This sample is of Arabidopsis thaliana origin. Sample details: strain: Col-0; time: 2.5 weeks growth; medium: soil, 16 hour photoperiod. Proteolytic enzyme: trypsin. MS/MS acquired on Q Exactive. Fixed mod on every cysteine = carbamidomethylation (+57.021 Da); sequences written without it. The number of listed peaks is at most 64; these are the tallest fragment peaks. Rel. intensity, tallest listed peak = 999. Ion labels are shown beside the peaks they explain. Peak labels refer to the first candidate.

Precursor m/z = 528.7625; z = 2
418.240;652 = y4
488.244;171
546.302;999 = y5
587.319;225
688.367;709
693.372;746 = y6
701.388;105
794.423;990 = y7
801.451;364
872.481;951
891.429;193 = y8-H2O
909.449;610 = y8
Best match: FDTFQVSGR
Certainty: very strong, 99%
Calculated monoisotopic mass: 1055.5036 Da
Error: +6.5 ppm
Matched intensity: 62%
Bonds covered: 5 of 8
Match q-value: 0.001
Neutral mass: 1055.510 Da
Residues the ladder does not order: V6-R9